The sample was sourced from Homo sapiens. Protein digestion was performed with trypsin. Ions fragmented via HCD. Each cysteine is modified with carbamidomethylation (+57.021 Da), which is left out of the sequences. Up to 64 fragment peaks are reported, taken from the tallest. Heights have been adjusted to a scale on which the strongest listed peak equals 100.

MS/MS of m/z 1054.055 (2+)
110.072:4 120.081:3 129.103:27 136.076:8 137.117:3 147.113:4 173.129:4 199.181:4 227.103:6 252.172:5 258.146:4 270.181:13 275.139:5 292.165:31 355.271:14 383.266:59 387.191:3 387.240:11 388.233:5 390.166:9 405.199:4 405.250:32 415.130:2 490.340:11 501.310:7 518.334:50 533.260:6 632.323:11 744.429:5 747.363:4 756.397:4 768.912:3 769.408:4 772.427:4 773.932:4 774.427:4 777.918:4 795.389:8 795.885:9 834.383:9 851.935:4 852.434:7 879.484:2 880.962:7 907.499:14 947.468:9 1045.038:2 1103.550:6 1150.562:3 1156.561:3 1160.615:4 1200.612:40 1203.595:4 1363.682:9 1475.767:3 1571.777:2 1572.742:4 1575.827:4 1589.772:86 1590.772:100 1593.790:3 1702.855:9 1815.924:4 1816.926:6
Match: YKLLPEYPGVLSDVQEEK
Confidence: 0.99
Mods: none | Formula: C97H151N21O31 | Calculated mass: 2106.0885 Da | Protein match: Dihydrofolate reductase (DHFR, P00374) | Position in protein: 157-174 | Organism: Homo sapiens | Stretches of unproven order: Y1-K2, P5-E6, G9-V10, S12-D13
Peak annotations: {"y1+": 147.11, "y3+": 405.20, "y4+": 533.26, "y5+": 632.32, "y7+": 834.38, "y8+": 947.47, "y10+": 1103.55, "y11+": 1200.61, "y12+": 1363.68, "y14+": 1589.77, "y14++": 795.39, "y15+": 1702.86, "y15++": 851.94, "y16+": 1815.92, "b2+": 292.17, "b3+": 405.25, "b4+": 518.33, "b6+": 744.43, "b7+": 907.50, "b13+": 1475.77, "y1-H2O+": 129.10, "y2-H2O+": 258.15, "y3-H2O+": 387.19, "y14-NH3+": 1572.74, "b2-NH3+": 275.14, "b3-H2O+": 387.24, "b4-NH3+": 501.31, "a4+": 490.34, "prec-H2O++": 1045.04, "PE internal": 227.10, "GVL internal": 270.18, "KLL internal": 355.27, "PEY internal": 390.17, "immonium Y": 136.08, "y14++ M+1": 795.89, "y15++ M+1": 852.43, "y14+ M+1": 1590.77, "y16+ M+1": 1816.93}